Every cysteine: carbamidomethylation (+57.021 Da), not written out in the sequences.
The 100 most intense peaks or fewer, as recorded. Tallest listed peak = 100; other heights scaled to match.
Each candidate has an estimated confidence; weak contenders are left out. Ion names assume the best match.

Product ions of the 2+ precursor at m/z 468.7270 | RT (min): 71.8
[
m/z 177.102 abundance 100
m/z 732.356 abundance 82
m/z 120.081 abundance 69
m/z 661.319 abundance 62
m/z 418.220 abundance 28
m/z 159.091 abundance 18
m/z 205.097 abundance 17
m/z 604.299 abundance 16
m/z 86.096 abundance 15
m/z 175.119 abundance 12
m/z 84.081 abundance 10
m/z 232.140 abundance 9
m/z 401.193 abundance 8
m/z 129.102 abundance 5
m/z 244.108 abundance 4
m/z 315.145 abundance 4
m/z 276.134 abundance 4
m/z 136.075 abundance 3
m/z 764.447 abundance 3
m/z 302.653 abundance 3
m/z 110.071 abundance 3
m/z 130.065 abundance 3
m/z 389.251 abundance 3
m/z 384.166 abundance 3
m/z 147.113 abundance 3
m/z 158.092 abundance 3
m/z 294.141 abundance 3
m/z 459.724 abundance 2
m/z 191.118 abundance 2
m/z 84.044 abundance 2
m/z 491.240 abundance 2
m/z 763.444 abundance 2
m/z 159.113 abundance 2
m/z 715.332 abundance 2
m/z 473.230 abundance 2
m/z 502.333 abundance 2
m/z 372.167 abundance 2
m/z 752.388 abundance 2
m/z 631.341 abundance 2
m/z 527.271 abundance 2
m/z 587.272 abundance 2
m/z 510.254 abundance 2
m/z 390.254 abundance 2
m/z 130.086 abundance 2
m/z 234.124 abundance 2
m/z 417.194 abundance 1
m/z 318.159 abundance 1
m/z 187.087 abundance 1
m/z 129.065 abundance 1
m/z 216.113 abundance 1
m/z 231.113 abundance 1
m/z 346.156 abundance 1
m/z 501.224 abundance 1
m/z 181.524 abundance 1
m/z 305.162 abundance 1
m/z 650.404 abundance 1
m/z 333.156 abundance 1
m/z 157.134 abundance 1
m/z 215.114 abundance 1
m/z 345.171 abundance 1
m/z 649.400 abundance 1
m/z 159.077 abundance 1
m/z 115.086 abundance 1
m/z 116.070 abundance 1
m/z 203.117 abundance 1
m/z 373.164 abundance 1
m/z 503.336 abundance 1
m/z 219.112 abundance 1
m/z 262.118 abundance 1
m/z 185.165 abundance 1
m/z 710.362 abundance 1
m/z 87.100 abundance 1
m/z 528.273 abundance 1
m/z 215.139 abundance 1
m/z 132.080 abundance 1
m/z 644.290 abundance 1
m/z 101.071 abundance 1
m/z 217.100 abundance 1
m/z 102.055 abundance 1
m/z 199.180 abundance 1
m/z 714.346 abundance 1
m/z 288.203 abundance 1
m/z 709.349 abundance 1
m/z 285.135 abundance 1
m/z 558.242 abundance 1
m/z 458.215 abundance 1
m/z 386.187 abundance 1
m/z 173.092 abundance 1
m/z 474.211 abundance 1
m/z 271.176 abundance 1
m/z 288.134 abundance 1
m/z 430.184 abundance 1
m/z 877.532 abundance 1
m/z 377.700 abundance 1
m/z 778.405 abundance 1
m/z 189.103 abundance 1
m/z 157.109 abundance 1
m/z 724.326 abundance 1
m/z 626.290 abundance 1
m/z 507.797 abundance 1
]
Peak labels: 175.119 -> y1 +R, 232.140 -> y2 +G, 418.220 -> y3 +W, 604.299 -> y4 +W, 302.653 -> y4++, 661.319 -> y5 +G, 732.356 -> y6 +A, 205.097 -> b2 +GF, 276.134 -> b3 +A, 333.156 -> b4 +G, 157.109 -> y1-H2O, 158.092 -> y1-NH3, 215.114 -> y2-NH3, 401.193 -> y3-NH3, 587.272 -> y4-NH3, 294.141 -> y4-NH3++, 644.290 -> y5-NH3, 715.332 -> y6-NH3, 187.087 -> b2-H2O, 315.145 -> b4-H2O, 501.224 -> b5-H2O, 177.102 -> a2, 305.162 -> a4, 459.724 -> p-H2O++, 101.071 -> AG-CO internal, 129.065 -> AG internal, 191.118 -> FA-CO internal, 216.113 -> GW-CO internal, 219.112 -> FA internal, 244.108 -> GW internal, 345.171 -> WW-CO internal, 373.164 -> WW internal, 430.184 -> GWW internal, 120.081 -> imm F, 159.091 -> imm W
Candidate: GFAGWWGR
Posterior probability: 0.99
Theoretical neutral mass: 935.4402 Da | Explained intensity: 80% | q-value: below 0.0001

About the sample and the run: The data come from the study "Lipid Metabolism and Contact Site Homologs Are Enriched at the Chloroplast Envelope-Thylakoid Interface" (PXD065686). Species of origin: Lathyrus oleraceus. Digested with trypsin. The peptides were measured on Orbitrap Eclipse.